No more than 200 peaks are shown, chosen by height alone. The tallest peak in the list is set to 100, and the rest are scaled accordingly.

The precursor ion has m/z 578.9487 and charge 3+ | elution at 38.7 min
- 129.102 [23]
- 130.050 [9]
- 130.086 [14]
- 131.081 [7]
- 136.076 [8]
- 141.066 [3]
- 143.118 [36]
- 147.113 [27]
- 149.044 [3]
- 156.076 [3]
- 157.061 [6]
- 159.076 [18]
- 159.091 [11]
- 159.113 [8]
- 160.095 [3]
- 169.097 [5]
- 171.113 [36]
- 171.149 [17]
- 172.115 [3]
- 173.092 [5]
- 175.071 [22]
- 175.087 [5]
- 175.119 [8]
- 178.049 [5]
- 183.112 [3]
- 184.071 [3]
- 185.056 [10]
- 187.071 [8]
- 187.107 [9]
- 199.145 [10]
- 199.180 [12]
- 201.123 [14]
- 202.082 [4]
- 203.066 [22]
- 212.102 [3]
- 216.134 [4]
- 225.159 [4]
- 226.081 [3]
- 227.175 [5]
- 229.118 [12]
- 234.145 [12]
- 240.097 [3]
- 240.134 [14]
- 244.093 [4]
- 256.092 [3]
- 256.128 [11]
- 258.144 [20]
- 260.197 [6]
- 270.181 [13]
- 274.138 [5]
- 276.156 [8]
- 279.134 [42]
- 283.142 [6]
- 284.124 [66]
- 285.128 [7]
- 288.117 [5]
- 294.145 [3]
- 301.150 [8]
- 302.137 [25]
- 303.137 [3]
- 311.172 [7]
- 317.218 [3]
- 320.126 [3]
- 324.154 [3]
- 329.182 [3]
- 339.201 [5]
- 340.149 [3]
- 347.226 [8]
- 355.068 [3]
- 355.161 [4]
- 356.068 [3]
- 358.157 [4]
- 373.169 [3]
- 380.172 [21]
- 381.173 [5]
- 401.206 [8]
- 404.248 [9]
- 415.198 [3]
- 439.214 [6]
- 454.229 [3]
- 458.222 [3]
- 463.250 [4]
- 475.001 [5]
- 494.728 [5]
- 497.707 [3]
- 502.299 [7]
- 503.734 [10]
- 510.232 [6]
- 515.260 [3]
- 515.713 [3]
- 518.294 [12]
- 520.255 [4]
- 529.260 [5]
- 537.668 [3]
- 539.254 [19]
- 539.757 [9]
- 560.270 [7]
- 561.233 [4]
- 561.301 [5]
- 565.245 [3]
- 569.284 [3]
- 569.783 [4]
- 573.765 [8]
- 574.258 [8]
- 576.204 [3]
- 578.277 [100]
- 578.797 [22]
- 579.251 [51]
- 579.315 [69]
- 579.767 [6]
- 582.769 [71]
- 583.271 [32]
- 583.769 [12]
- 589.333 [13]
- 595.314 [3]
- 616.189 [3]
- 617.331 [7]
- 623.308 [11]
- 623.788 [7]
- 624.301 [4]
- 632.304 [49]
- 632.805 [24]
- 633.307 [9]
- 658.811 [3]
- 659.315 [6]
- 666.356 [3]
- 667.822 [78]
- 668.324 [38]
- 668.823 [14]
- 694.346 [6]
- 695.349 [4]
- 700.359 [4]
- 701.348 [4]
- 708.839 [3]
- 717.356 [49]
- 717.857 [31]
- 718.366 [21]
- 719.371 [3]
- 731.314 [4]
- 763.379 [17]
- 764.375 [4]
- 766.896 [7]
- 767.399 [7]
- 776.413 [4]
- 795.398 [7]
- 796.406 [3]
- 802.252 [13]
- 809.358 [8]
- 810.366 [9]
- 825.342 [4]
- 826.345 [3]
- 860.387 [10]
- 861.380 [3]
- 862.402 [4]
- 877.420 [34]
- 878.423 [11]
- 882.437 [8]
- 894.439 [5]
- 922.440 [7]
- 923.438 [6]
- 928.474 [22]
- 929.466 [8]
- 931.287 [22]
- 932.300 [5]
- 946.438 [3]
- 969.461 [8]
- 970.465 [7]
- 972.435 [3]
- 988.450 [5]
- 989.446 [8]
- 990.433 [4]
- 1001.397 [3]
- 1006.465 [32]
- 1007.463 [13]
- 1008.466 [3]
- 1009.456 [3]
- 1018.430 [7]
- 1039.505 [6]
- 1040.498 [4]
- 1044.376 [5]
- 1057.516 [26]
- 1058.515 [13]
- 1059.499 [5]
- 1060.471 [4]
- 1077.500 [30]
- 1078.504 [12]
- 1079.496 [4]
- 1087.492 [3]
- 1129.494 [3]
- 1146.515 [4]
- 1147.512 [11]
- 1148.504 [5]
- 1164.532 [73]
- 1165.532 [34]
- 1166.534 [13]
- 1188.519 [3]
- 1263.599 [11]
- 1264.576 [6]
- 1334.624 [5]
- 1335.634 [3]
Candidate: DSVVAVSAENC(+71.04)ANKEK - good
PTMs: propionamide on C11; Precursor mass error: -0.7 ppm; Intensity explained: 58%; Bond coverage: 14 of 15; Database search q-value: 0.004; Observed mass: 1733.824 Da; Residues the ladder does not order: D1-S2
Assignments: 147.11 is y1, 276.16 is y2, 404.25 is y3, 518.29 is y4, 589.33 is y5, 763.38 is y6, 877.42 is y7, 439.21 is y7^2, 1006.47 is y8, 503.73 is y8^2, 1077.50 is y9, 539.25 is y9^2, 1164.53 is y10, 582.77 is y10^2, 1263.60 is y11, 632.30 is y11^2, 667.82 is y12^2, 717.36 is y13^2, 766.90 is y14^2, 203.07 is b2, 302.14 is b3, 401.21 is b4, 1146.52 is b11, 129.10 is y1-H2O, 130.09 is y1-NH3, 258.14 is y2-H2O, 860.39 is y7-NH3, 988.45 is y8-H2O, 989.45 is y8-NH3, 494.73 is y8-H2O^2, 1059.50 is y9-H2O, 1060.47 is y9-NH3, 1147.51 is y10-NH3, 573.77 is y10-H2O^2, 574.26 is y10-NH3^2, 623.79 is y11-NH3^2, 658.81 is y12-H2O^2, 659.32 is y12-NH3^2, 708.84 is y13-NH3^2, 185.06 is b2-H2O, 284.12 is b3-H2O, 454.23 is b5-H2O, 1129.49 is b11-NH3, 175.07 is a2, 274.14 is a3, 131.08 is internal-SA-CO, 141.07 is internal-SA-H2O, 143.12 is internal-VA-CO, 159.08 is internal-SA, 159.11 is internal-SV-CO, 169.10 is internal-SV-H2O, 171.11 is internal-VA, 171.15 is internal-VV-CO, 187.11 is internal-SV, 199.15 is internal-VV, 226.08 is internal-EN-H2O, 244.09 is internal-EN, 270.18 is internal-VVA, 288.12 is internal-SAE, 329.18 is internal-AVSA, 172.12 is internal-VA+i, 285.13 is b3-H2O+i, 303.14 is b3+i, 539.76 is y9^2+i, 583.27 is y10^2+i, 583.77 is y10^2+2i, 632.81 is y11^2+i, 633.31 is y11^2+2i, 668.32 is y12^2+i, 668.82 is y12^2+2i, 717.86 is y13^2+i, 718.37 is y13^2+2i, 767.40 is y14^2+i, 878.42 is y7+i, 1007.46 is y8+i, 1008.47 is y8+2i, 1078.50 is y9+i, 1165.53 is y10+i, 1166.53 is y10+2i

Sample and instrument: Sample source (organism): Segatella baroniae B14. Protein extraction, SDS-PAGE, in-gel tryptic digest, STAGE tips; nano-LC (C18, 110 min gradient) on Q Exactive HF-X, label-free quantification with MaxQuant. Recorded for this sample: strain: B14; material: cells; medium: M2-B. Cleaved with trypsin. Tandem mass spectra were obtained by HCD.